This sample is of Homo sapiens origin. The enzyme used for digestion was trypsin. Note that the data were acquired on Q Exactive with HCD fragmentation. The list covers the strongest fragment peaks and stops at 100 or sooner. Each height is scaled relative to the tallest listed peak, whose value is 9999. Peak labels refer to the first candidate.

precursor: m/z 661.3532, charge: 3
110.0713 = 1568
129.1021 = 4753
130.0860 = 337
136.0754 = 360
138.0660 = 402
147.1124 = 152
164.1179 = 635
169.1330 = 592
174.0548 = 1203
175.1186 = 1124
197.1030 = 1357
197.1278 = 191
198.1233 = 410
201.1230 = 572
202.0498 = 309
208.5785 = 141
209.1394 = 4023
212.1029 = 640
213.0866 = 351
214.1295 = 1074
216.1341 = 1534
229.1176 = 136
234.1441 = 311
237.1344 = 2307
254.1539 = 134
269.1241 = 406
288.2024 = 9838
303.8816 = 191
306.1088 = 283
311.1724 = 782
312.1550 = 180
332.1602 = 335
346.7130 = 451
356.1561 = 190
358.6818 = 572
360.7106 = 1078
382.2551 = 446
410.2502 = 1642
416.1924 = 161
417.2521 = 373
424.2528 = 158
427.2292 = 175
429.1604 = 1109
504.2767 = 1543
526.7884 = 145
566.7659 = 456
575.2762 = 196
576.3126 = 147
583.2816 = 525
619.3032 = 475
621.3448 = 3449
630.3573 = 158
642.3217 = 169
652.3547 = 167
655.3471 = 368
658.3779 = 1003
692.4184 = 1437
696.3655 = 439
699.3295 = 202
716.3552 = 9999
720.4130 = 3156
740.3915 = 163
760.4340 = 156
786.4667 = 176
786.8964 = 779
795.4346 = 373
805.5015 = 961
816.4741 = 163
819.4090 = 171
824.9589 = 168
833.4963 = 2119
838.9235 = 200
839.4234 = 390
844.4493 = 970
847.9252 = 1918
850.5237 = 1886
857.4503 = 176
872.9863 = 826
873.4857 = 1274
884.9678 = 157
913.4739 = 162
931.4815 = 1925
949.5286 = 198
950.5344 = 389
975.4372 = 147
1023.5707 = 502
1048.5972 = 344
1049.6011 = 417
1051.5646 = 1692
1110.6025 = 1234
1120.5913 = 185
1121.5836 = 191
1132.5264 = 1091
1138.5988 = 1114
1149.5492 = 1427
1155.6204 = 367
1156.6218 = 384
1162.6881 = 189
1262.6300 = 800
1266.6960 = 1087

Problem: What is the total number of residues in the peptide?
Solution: Residues: 17.

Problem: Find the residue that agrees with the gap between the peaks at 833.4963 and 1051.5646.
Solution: Gap: 218.0683 | Match: tryptophan (W) with dioxidation | Residue mass: 218.0691

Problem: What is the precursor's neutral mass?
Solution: 1981.038 Da, obtained as 3 × (m/z − 1.00728).

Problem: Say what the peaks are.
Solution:
mz,ion
175.1186,y1
288.2024,y2
504.2767,y4
619.3032,y5
716.3552,y6
358.6818,y6++
844.4493,y7
931.4815,y8
1149.5492,y9
575.2762,y9++
1262.6300,y10
786.8964,y13++
884.9678,y15++
214.1295,b2
410.2502,b4
254.1539,b5++
621.3448,b6
311.1724,b6++
720.4130,b7
360.7106,b7++
833.4963,b8
417.2521,b8++
1051.5646,b9
1138.5988,b10
1266.6960,b11
847.9252,b15++
699.3295,y6-NH3
913.4739,y8-H2O
1132.5264,y9-NH3
566.7659,y9-NH3++
197.1030,b2-NH3
816.4741,b8-NH3
1120.5913,b10-H2O
838.9235,b15-H2O++
382.2551,a4
692.4184,a7
805.5015,a8
1023.5707,a9
1110.6025,a10
655.3471,precursor-H2O+++
169.1330,PV-CO internal
197.1278,PV internal
198.1233,SK-H2O internal
201.1230,DL-CO internal
212.1029,PN internal
213.0866,PD internal
216.1341,SK internal
229.1176,DL internal
306.1088,W(+31.99)S internal
332.1602,LW(+31.99) internal
424.2528,PNVL internal
429.1604,PDTD internal
642.3217,PNVLW(+31.99) internal
839.4234,b15-H2O++ isotope

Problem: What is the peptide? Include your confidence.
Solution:
1. GRPVPNVLW(+31.99)SKPDTDLR (confidence 0.90)